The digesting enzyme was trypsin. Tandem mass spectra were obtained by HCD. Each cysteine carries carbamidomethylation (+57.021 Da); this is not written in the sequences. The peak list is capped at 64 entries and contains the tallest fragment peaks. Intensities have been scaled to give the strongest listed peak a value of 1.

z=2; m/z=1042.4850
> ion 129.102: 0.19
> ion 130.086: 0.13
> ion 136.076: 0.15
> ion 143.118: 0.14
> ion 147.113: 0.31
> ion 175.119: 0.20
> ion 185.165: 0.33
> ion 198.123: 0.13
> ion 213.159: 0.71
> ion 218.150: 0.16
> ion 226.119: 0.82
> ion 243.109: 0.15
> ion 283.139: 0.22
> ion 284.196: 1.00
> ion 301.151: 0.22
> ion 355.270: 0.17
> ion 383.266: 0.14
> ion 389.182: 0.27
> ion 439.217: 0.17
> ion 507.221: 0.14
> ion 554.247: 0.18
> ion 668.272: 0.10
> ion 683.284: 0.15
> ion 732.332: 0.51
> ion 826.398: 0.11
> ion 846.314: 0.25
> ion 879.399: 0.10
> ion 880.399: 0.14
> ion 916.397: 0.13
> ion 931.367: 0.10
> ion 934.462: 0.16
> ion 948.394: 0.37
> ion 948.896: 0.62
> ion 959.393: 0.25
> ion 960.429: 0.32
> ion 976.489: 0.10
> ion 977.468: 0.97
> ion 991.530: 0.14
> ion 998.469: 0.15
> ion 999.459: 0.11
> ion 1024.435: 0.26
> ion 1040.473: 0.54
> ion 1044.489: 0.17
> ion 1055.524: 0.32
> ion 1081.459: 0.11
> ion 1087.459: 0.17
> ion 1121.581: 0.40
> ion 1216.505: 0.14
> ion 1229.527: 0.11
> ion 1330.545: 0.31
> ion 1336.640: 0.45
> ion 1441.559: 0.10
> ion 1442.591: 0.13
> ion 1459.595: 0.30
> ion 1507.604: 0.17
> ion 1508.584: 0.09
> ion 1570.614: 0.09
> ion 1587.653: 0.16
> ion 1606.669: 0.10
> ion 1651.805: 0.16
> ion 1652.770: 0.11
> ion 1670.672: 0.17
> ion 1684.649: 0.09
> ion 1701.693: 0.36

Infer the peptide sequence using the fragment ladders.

Converting the precursor at m/z 1042.4850 (2+) to neutral mass gives 2082.955 Da.

y ions read from the C-terminal end; the starting point is water plus a proton (19.018):
y1 147.113: +128.095 = K
y3 439.217: +292.104 = a gap, perhaps E + Y
y4 554.247: +115.030 = D
y5 683.284: +129.037 = E
y6 846.314: +163.030 = M(+31.99)
y7 959.393: +113.079 = L/I
y8 1087.459: +128.066 = Q
y9 1216.505: +129.046 = E
y10 1330.545: +114.040 = N
y11 1459.595: +129.050 = E
y12 1587.653: +128.058 = Q
y13 1701.693: +114.040 = N
Last y ion to whole peptide (MH+): 382.27 = a gap, not read here

b ions read from the N-terminal end; the starting point is a proton (1.007):
b2 213.159: +212.152 = a gap, perhaps L/I + V
b3 284.196: +71.037 = A
b4 383.266: +99.070 = V

Result: {212.152}AVNQENEQLM[Dioxidation]ED{292.104}K, incomplete where a mass is shown. Any L could be I.

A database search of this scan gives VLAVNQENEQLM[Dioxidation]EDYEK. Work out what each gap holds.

VL weighs 212.152, for the gap of 212.152.
YE weighs 292.106, for the gap of 292.104.
Total: 2082.942 Da calculated, 2082.955 Da from the precursor.

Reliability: 90%
Fragment assignments:
y1-H2O 129.102
y1-NH3 130.086
immonium Y 136.076
y1 147.113
a2 185.165
b2 213.159
b3 284.196
a4 355.270
b4 383.266
y3 439.217
y4 554.247
y5 683.284
y6 846.314
y7 959.393
y8 1087.459
y9 1216.505
y10 1330.545
y11-H2O 1441.559
y11 1459.595
y12-NH3 1570.614
y12 1587.653
y13-NH3 1684.649
y13 1701.693